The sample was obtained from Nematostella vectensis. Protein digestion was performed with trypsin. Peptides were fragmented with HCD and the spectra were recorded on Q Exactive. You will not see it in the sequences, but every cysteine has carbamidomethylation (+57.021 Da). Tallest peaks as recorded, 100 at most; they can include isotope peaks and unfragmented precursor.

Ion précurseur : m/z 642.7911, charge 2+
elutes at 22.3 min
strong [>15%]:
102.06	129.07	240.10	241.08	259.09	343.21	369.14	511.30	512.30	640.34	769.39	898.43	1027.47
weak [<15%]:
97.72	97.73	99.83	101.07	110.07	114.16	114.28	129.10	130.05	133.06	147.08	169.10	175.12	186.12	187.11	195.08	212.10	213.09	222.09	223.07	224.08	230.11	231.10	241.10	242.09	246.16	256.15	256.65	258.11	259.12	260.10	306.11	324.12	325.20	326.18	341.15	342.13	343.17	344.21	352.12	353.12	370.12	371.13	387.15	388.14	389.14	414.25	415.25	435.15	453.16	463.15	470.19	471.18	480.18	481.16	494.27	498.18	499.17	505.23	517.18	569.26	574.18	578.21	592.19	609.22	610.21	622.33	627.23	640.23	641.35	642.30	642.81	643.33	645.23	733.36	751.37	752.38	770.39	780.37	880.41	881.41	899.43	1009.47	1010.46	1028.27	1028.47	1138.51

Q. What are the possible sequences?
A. EQEEEEPAPAR, probability 0.99

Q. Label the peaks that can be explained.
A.
mz,ion
511.30,y5+
240.10,b2-H2O+
1027.47,y9+
343.21,y3+
259.09,internal EE
769.39,y7+
640.34,y6+
241.08,b2-NH3+
512.30,y5+ M+1
898.43,y8+
369.14,b3-H2O+
102.06,a1+
258.11,b2+
1028.47,y9+ M+1
370.12,b3-NH3+
498.18,b4-H2O+
388.14,internal EEE
770.39,y7+ M+1
175.12,y1+
899.43,y8+ M+1
414.25,y4+
641.35,y6+ M+1
499.17,b4-NH3+
1009.47,y9-H2O+
256.15,y5++
326.18,y3-NH3+
622.33,y6-H2O+
387.15,b3+
344.21,y3+ M+1
751.37,y7-H2O+
627.23,b5-H2O+
494.27,y5-NH3+
241.10,b2-H2O+ M+1
880.41,y8-H2O+
242.09,b2-NH3+ M+1
260.10,internal EE M+1
569.26,y10-H2O++
231.10,internal EE-CO
246.16,y2+
230.11,a2+
371.13,b3-NH3+ M+1
169.10,internal PA
752.38,y7-H2O+ M+1
101.07,imm. Q
881.41,y8-H2O+ M+1
1138.51,y10-NH3+
325.20,y3-H2O+
256.65,y5++ M+1
389.14,internal EEE M+1
505.23,y9-H2O++